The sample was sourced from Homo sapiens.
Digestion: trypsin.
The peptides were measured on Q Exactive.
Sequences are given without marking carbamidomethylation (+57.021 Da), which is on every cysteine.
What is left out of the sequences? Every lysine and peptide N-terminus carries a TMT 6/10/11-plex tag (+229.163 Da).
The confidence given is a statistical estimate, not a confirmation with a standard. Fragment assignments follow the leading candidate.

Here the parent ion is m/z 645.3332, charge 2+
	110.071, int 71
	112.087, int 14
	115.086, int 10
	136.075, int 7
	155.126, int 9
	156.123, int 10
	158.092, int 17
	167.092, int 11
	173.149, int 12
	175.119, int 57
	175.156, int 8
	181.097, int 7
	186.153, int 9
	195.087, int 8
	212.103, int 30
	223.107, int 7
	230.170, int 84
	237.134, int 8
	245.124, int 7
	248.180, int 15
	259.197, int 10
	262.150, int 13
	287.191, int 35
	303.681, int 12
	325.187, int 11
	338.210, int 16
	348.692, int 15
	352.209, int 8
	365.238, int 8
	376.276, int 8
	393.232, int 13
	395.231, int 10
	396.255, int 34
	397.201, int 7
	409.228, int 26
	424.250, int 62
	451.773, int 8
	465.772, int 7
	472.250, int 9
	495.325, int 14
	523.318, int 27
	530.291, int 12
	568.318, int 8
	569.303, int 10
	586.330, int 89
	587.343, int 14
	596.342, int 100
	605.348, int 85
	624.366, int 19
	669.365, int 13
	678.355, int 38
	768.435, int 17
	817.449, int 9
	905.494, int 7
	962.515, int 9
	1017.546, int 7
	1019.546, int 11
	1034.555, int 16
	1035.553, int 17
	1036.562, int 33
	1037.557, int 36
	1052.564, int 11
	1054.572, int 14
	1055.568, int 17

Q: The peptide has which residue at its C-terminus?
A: R (arginine).

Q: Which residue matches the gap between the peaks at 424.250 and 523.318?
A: The gap equals 99.068 and corresponds to valine (V), which has a residue mass of 99.068.

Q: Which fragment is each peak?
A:
y1+ +R	175.119
y2+ +S	262.150
y5+ +PNL	586.330
b1+ +G	287.191
b2+ +H	424.250
b3+ +V	523.318
y1-NH3+	158.092
y2-NH3+	245.124
y4-NH3+	472.250
y5-H2O+	568.318
y5-NH3+	569.303
y6-H3PO4+	669.365
y7-H3PO4+	768.435
y8-H3PO4+	905.494
b4-H3PO4++	303.681
b5-H3PO4++	352.209
b6-H3PO4+	817.449
b6-H3PO4++	409.228
b7-H3PO4++	465.772
a1+	259.197
a2+	396.255
a3+	495.325
precursor-H3PO4++	596.342
internal-PN	212.103
internal-HV	237.134
internal-PNL	325.187
imm. H	110.071
imm. R-NH3	112.087
cleaved tag	230.170

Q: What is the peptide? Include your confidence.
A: GHVT[+79.9663]PNLSR (0.99)

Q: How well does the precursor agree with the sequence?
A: Calculated m/z: 645.3319; error: +2.1 ppm.